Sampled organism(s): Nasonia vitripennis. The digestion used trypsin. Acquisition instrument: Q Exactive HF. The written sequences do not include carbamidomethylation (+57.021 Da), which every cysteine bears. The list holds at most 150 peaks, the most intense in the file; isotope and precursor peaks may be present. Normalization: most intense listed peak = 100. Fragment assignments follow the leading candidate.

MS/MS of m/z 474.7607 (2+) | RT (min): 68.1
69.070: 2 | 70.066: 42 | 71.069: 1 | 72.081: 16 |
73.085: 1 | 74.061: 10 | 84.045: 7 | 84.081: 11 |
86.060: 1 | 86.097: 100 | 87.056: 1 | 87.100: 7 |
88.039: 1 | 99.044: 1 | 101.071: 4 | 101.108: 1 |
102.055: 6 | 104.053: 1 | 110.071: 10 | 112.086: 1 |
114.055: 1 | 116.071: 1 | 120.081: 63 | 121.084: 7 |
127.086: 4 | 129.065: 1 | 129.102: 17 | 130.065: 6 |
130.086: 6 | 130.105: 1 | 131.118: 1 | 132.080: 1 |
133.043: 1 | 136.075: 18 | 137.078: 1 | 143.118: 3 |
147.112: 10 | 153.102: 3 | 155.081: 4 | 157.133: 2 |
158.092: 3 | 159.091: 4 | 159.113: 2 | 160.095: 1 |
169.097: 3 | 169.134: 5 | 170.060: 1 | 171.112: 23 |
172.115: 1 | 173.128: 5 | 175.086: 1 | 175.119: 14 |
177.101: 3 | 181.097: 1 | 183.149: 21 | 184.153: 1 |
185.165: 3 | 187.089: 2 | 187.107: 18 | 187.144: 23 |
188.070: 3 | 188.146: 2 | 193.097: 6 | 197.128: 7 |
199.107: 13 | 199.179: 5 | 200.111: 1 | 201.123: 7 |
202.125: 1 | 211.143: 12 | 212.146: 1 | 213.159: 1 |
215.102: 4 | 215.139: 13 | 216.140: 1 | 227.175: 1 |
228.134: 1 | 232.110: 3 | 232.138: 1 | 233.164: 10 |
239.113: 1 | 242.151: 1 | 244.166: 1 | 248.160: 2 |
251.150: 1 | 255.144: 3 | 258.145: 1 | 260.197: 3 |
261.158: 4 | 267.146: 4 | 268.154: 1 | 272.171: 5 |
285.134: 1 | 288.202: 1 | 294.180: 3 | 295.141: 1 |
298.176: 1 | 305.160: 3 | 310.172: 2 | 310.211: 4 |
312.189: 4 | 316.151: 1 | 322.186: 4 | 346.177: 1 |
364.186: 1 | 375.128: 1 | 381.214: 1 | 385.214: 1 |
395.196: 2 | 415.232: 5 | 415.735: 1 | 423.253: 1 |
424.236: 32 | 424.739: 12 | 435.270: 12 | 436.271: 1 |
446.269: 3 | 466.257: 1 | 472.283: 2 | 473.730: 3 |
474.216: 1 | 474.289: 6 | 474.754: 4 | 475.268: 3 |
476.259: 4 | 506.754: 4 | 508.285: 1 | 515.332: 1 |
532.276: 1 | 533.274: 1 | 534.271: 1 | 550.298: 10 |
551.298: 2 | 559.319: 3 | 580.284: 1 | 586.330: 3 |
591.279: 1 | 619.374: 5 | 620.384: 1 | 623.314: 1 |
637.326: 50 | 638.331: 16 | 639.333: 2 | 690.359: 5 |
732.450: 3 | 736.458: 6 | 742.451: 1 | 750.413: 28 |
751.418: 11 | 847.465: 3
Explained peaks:
m/z 175.119: y1
m/z 322.186: y2
m/z 435.270: y3
m/z 550.298: y4
m/z 637.326: y5
m/z 750.413: y6
m/z 847.465: y7
m/z 424.236: y7++
m/z 199.107: b2
m/z 312.189: b3
m/z 158.092: y1-NH3
m/z 305.160: y2-NH3
m/z 533.274: y4-NH3
m/z 415.232: y7-H2O++
m/z 181.097: b2-H2O
m/z 294.180: b3-H2O
m/z 381.214: b4-H2O
m/z 74.061: a1
m/z 171.112: a2
m/z 173.128: internal-LS-CO
m/z 183.149: internal-PL-CO
m/z 201.123: internal-LS
m/z 211.143: internal-PL
m/z 233.164: internal-IF-CO
m/z 261.158: internal-IF
m/z 298.176: internal-PLS
m/z 316.151: internal-LSD
m/z 70.066: P immonium
m/z 86.097: L/I immonium
m/z 88.039: D immonium
m/z 112.086: R-NH3 immonium
m/z 120.081: F immonium
m/z 71.069: P immonium isotope
m/z 87.100: L/I immonium isotope
m/z 121.084: F immonium isotope
m/z 172.115: a2 isotope
m/z 184.153: internal-PL-CO isotope
m/z 200.111: b2 isotope
m/z 202.125: internal-LS isotope
m/z 212.146: internal-PL isotope
m/z 415.735: y7-H2O++ isotope
m/z 424.739: y7++ isotope
m/z 436.271: y3 isotope
m/z 551.298: y4 isotope
m/z 638.331: y5 isotope
m/z 639.333: y5 2nd isotope
m/z 751.418: y6 isotope
Match: TPLSDIFR
Estimated confidence: 99%
Chemical formula: C43H69N11O13
Explained intensity: 60%
Protein: ubiquitinyl hydrolase 1 (100114334, A0A7M7ISG9)
Protein positions: 729-736